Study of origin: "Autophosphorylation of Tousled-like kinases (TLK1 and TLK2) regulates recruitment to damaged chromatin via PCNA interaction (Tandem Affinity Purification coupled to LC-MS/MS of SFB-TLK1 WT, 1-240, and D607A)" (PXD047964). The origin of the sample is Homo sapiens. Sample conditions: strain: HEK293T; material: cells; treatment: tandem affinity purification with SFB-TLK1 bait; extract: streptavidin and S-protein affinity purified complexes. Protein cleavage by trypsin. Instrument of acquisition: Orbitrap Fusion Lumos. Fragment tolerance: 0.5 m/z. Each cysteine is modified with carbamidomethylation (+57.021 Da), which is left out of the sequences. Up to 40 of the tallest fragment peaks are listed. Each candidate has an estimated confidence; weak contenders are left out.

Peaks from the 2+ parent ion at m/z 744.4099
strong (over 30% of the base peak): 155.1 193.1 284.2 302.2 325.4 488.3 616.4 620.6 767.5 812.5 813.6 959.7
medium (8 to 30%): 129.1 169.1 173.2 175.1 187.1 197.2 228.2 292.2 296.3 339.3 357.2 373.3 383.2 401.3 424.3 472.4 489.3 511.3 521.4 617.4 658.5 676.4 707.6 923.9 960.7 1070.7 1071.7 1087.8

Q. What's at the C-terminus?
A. That is serine (S).

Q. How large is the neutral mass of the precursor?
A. From (m/z − 1.00728) × 2 we get 1486.805 Da.

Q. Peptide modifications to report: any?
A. None to report.

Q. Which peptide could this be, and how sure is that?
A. ATEVQFPVKPVVSS
Posterior probability: 0.99

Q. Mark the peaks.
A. b2-H2O = 155.1, b2 = 173.2, y2-H2O = 175.1, y2 = 193.1, b3-H2O = 284.2, y3 = 292.2, b3 = 302.2, a4 or y4-H2O = 373.3, b4-H2O = 383.2, b4 = 401.3, y5 = 488.3, y5 iso1 = 489.3, b5-H2O = 511.3, y6 = 616.4, y6 iso1 = 617.4, y12++ or b6-H2O = 658.5, b6 = 676.4, y8 = 812.5, y8 iso1 = 813.6, y9 = 959.7, y9 iso1 = 960.7, y10-NH3 = 1070.7, y10-NH3 iso1 = 1071.7, y10 = 1087.8

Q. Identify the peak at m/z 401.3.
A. m/z 401.3 is identified as b4, representing the first 4 residues (ATEV), charge 1+.

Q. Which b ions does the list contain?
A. b2, b3, b4 and b6.

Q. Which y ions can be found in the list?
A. y2, y3, y5, y6, y8, y9 and y10.